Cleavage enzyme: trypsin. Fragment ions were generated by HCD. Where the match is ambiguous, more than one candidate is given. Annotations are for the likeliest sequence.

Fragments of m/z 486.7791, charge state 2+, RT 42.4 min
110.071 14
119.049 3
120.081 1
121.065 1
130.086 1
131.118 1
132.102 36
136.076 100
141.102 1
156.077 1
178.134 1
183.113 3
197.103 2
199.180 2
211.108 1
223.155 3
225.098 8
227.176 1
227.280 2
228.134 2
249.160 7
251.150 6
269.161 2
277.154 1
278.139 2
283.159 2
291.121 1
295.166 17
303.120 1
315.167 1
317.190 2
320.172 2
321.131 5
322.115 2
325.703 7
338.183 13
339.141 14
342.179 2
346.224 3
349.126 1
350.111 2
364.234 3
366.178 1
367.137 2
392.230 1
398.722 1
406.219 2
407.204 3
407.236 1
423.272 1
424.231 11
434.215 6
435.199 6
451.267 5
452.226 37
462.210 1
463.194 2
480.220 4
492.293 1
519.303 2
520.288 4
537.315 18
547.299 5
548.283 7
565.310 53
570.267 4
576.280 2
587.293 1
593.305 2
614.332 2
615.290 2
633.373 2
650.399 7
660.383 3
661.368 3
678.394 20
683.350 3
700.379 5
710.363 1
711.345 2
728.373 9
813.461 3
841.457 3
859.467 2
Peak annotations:
136.076	Imm-Y
565.310	b5
452.226	b4
132.102	y1
678.394	b6
537.315	a5
295.166	y2
110.071	Imm-H
339.141	internal NSH
338.183	internal SHL
424.231	a4
225.098	internal SH
548.283	b5-NH3
650.399	a6
251.150	internal HL
435.199	b4-NH3
434.215	b4-H2O
451.267	internal SHLL
547.299	b5-H2O
321.131	internal NSH-H2O
364.234	internal HLL
661.368	b6-NH3
841.457	b7
223.155	internal HL-CO
660.383	b6-H2O
813.461	a7
228.134	b2
859.467	y7
197.103	internal SH-CO
283.159	b5 2+
199.180	internal LL-CO
320.172	internal SHL-H2O
211.108	b2-NH3
277.154	y2-H2O
227.176	internal LL
315.167	b3
First choice: INSHLLYI [0.99]
PTMs: none
Elemental formula: C46H73N11O12
Mass error: -0.4 ppm
Share of listed intensity explained: 79%
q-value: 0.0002
Neutral mass: 971.544 Da
Specificity: one end was not made by the enzyme
Residues whose order the peaks leave open: none